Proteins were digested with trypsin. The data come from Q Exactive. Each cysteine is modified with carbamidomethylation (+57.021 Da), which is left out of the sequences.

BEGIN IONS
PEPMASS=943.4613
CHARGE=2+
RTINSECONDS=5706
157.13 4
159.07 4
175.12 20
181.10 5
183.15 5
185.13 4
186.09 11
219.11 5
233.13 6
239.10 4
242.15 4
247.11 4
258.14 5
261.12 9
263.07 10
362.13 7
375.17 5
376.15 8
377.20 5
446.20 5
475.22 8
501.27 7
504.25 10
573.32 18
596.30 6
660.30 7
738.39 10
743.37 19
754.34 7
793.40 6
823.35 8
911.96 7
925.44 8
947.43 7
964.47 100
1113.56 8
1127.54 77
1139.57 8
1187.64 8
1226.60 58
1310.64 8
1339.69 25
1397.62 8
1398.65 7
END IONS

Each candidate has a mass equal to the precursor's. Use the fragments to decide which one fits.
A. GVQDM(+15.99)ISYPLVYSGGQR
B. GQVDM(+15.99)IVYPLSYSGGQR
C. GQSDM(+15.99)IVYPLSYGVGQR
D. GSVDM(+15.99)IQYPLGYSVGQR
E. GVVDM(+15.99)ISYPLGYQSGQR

Answer: B
Count the b and y ions that match: 6 for A, 9 for B, 3 for C, 2 for D and 1 for E.

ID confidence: 99%
Marked peaks: 964.47 (y(9)) | 1127.54 (y(10)) | 1226.60 (y(11)) | 1339.69 (y(12)) | 175.12 (y(1)) | 186.09 (b(2)) | 263.07 (int. DM(+15.99)) | 504.25 (y(5)) | 261.12 (int. M(+15.99)I) | 376.15 (int. DM(+15.99)I) | 754.34 (y(7)) | 362.13 (int. VDM(+15.99)) | 660.30 (b(6)) | 596.30 (b(6)-CH4SO) | 233.13 (int. M(+15.99)I-CO)